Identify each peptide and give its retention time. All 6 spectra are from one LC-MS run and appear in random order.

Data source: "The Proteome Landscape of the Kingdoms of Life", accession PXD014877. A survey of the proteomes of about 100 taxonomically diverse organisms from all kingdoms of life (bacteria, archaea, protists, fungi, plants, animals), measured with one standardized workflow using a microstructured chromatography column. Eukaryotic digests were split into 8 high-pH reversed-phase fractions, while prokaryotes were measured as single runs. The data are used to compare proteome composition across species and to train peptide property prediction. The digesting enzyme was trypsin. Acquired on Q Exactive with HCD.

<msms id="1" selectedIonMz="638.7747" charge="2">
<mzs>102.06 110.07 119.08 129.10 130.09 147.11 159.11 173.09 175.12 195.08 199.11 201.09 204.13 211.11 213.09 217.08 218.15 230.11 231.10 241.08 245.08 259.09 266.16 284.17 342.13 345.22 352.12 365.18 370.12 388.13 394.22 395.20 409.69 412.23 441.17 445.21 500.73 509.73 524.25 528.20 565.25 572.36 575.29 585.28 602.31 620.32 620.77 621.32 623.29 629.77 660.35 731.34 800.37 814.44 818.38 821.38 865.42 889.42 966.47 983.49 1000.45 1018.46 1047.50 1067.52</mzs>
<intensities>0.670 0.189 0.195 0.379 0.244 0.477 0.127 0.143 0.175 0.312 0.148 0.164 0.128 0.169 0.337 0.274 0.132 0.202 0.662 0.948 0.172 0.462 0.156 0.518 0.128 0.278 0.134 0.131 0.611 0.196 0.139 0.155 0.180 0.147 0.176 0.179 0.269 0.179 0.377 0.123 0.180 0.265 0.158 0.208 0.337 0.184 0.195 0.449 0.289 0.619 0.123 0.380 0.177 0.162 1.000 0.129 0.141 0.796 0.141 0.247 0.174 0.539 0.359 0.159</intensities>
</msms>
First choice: EEEASEW[+3.9949]QHK, probability 90%
Interpreted peaks: {"y1": 147.11, "y2": 284.17, "y3": 412.23, "y4": 602.31, "y5": 731.34, "y6": 818.38, "y6²⁺": 409.69, "y7": 889.42, "y7²⁺": 445.21, "y8": 1018.46, "y8²⁺": 509.73, "b2": 259.09, "b3": 388.13, "y1-H2O": 129.10, "y1-NH3": 130.09, "y2-H2O": 266.16, "y3-H2O": 394.22, "y3-NH3": 395.20, "y4-NH3": 585.28, "y6-H2O": 800.37, "y8-H2O": 1000.45, "y8-H2O²⁺": 500.73, "y9-H2O²⁺": 565.25, "b2-H2O": 241.08, "b3-H2O": 370.12, "b4-H2O": 441.17, "b5-H2O": 528.20, "a1": 102.06, "a2": 231.10, "prec-H2O²⁺": 629.77, "internal-EA-CO": 173.09, "internal-EA": 201.09, "internal-SE": 217.08, "imm H": 110.07}
Retention time: 26.0 min

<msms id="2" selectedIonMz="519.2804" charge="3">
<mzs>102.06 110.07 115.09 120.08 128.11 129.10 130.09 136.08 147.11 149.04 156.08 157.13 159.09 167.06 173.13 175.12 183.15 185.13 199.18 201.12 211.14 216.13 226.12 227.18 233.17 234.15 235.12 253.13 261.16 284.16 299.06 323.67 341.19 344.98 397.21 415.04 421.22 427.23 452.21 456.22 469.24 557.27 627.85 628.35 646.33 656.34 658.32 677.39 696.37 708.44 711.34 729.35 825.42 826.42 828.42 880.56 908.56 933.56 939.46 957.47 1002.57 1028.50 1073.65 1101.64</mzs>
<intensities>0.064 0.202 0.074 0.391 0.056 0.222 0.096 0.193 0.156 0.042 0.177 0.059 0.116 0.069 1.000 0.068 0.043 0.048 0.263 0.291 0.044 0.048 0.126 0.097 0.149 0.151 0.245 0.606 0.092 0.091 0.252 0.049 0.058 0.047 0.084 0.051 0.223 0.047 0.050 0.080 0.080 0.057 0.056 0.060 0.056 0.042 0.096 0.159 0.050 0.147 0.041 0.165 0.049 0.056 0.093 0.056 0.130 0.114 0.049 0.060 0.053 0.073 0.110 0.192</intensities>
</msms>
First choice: ILTSLAEVATTN[+0.9840]GHK, probability 98%
Interpreted peaks: {"y1": 147.11, "y3": 341.19, "y4": 456.22, "y5": 557.27, "y6": 658.32, "y7": 729.35, "y8": 828.42, "y9": 957.47, "y10": 1028.50, "b2": 227.18, "y1-H2O": 129.10, "y1-NH3": 130.09, "y7-H2O": 711.34, "y9-H2O": 939.46, "y13-H2O²⁺": 656.34, "a2": 199.18, "imm E": 102.06, "imm H": 110.07}
Retention time: 103.3 min

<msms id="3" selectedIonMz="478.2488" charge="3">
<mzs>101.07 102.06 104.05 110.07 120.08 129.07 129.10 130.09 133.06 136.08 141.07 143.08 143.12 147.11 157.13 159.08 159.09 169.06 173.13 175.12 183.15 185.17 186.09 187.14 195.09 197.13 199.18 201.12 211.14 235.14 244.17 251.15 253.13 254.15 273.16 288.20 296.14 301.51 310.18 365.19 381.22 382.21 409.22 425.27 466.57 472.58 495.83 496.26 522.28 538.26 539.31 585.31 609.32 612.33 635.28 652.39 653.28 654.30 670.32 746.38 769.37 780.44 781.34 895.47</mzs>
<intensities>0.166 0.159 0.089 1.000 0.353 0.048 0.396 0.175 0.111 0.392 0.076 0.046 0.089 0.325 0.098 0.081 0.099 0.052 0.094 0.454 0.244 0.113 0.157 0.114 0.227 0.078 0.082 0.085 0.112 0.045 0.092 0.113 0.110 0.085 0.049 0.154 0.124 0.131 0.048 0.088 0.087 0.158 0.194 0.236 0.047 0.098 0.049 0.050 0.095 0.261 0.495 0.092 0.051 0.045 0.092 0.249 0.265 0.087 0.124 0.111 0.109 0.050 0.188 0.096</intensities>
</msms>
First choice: HGTLEDQLNHLR, probability 99%
Interpreted peaks: {"y1": 175.12, "y2": 288.20, "y3": 425.27, "y4": 539.31, "y5": 652.39, "y6": 780.44, "y7": 895.47, "b2": 195.09, "b3": 296.14, "b4": 409.22, "b5": 538.26, "b7": 781.34, "y4-NH3": 522.28, "y6-NH3²⁺": 382.21, "b6-H2O": 635.28, "prec-NH3³⁺": 472.58, "internal-GT-H2O": 141.07, "internal-GT": 159.08, "internal-HL": 251.15, "imm Q": 101.07, "imm E": 102.06, "imm H": 110.07}
Retention time: 83.3 min

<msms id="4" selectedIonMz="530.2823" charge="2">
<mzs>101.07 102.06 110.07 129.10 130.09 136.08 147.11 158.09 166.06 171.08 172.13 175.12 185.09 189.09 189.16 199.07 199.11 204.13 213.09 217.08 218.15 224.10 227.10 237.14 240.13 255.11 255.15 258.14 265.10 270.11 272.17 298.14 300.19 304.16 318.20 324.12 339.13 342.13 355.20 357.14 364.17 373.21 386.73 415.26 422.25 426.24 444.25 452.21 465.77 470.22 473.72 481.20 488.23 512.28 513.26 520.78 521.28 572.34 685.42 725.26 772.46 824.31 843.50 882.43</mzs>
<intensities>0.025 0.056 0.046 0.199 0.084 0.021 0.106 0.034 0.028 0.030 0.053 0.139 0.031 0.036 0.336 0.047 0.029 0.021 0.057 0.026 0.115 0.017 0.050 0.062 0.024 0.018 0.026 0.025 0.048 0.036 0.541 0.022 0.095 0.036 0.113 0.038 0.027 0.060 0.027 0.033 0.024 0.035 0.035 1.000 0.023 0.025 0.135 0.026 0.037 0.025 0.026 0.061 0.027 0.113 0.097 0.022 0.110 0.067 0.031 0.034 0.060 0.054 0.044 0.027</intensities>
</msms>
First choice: ESASLKPEAK, probability 90%
Interpreted peaks: {"y1": 147.11, "y2": 218.15, "y4": 444.25, "y5": 572.34, "y6": 685.42, "y7": 772.46, "y7²⁺": 386.73, "y8": 843.50, "y8²⁺": 422.25, "y9²⁺": 465.77, "b2": 217.08, "b5": 488.23, "y1-H2O": 129.10, "y1-NH3": 130.09, "y4-H2O": 426.24, "b2-H2O": 199.07, "b3-H2O": 270.11, "b4-H2O": 357.14, "b5-H2O": 470.22, "a1": 102.06, "a2": 189.09, "prec-H2O²⁺": 521.28, "internal-PEA": 298.14, "internal-KPE": 355.20}
Retention time: 27.3 min

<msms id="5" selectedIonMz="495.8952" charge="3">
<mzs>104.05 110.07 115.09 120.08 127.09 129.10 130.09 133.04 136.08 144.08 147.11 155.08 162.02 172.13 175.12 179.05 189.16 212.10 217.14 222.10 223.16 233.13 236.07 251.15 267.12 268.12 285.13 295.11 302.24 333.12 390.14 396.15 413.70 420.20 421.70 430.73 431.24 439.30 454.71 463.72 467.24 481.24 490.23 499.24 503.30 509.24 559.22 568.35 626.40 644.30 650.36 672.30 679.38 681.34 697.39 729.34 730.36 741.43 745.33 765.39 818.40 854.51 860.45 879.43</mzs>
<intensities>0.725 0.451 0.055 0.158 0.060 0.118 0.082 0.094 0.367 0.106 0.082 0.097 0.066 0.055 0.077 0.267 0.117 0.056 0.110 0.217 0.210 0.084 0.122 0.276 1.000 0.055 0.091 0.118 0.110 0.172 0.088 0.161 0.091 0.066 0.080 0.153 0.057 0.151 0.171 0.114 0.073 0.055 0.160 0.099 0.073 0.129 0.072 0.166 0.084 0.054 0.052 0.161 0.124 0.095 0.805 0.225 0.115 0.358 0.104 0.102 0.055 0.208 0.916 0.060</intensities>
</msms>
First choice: FHFAHAAGSAVGPGC[+57.0215], probability 99%
Interpreted peaks: {"y1": 179.05, "y2": 236.07, "y3": 333.12, "y4": 390.14, "b2": 285.13, "b8²⁺": 420.20, "b9²⁺": 463.72, "b10²⁺": 499.24, "b9-H2O²⁺": 454.71, "b10-H2O²⁺": 490.23, "imm H": 110.07, "imm F": 120.08, "imm C(cam)": 133.04}
Retention time: 74.9 min

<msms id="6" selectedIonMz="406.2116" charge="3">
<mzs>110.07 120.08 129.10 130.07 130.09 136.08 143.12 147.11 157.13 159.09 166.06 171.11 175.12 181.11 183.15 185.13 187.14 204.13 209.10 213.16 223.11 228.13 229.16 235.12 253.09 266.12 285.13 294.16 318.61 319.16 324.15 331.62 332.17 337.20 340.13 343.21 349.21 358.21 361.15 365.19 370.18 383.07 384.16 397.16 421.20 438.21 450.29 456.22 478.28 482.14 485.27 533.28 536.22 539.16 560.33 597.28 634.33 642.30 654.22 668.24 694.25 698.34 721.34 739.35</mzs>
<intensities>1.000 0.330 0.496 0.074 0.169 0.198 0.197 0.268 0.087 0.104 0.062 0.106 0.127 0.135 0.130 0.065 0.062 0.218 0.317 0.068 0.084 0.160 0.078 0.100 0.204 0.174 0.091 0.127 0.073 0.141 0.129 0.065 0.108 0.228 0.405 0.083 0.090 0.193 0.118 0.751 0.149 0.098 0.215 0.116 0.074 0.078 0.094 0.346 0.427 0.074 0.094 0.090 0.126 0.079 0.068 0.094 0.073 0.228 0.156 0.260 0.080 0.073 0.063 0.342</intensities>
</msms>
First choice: HAGVLPWHDGK, probability 99%
Interpreted peaks: {"y1": 147.11, "y2": 204.13, "y3": 319.16, "y4": 456.22, "y5": 642.30, "y6": 739.35, "y6²⁺": 370.18, "b2": 209.10, "b3": 266.12, "b4": 365.19, "b5": 478.28, "y1-H2O": 129.10, "y1-NH3": 130.09, "y4-H2O": 438.21, "y6-H2O": 721.34, "a2": 181.11, "a4": 337.20, "internal-VL": 213.16, "internal-AGV": 228.13, "internal-HD": 253.09, "internal-WH": 324.15, "internal-PWH": 421.20, "internal-PWHD": 536.22, "imm H": 110.07, "imm W": 159.09}
Retention time: 63.1 min